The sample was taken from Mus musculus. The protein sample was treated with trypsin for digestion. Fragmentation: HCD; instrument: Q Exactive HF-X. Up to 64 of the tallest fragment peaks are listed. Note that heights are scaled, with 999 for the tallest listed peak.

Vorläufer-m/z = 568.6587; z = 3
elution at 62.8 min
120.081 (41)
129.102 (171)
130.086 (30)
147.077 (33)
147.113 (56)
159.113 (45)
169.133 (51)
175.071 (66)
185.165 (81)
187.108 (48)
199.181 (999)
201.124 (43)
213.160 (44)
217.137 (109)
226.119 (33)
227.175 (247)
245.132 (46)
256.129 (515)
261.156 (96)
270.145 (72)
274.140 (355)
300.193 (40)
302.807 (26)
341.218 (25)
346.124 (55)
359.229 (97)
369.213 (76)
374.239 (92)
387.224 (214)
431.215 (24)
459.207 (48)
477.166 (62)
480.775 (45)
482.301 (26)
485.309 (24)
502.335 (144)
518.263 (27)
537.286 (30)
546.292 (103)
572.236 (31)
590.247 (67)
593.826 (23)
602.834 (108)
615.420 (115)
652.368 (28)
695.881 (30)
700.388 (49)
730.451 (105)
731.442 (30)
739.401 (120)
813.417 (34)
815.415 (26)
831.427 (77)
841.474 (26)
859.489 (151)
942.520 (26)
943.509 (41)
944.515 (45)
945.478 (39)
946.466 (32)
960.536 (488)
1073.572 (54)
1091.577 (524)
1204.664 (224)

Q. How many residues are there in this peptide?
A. Its length is 15 residues.

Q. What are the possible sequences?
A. IISSVIMTEDIKLNK - 99%

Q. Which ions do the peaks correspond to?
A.
- 129.102: y1-H2O
- 130.086: y1-NH3
- 147.077: int(SS-CO)
- 147.113: y1
- 159.113: int(SV-CO)
- 175.071: int(SS)
- 185.165: int(VI-CO)
- 187.108: int(SV)
- 199.181: a2
- 201.124: int(IS)
- 213.160: int(VI)
- 217.137: int(IM-CO)
- 227.175: b2
- 245.132: int(IM)
- 256.129: int(SSV-H2O)
- 261.156: y2
- 274.140: int(SSV)
- 300.193: int(SVI)
- 346.124: int(TED)
- 374.239: y3
- 387.224: int(ISSV)
- 459.207: int(TEDI)
- 477.166: int(MTED)
- 480.775: y8^2
- 482.301: b5-H2O
- 485.309: y4-NH3
- 502.335: y4
- 537.286: y9-H2O^2
- 546.292: y9^2
- 593.826: y10-H2O^2
- 602.834: y10^2
- 615.420: y5
- 652.368: y11^2
- 695.881: y12^2
- 730.451: y6
- 739.401: y13^2
- 841.474: y7-H2O
- 859.489: y7
- 942.520: y8-H2O
- 943.509: y8-NH3
- 944.515: y8-NH3 13C
- 960.536: y8
- 1073.572: y9-H2O
- 1091.577: y9
- 1204.664: y10

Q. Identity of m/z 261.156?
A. The annotation at m/z 261.156 is y2, which stands for the last 2 residues (NK), charge 1+.

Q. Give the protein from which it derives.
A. Eukaryotic translation initiation factor 4 gamma 1 (Eif4g1, Q6NZJ6), residues 719 to 733.

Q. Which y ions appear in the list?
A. y1, y2, y3, y4, y5, y6, y7, y8, y9, y10, y11, y12 and y13.

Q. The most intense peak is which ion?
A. You are looking at a2 at m/z 199.181, which corresponds to the first 2 residues (II), charge 1+, minus CO.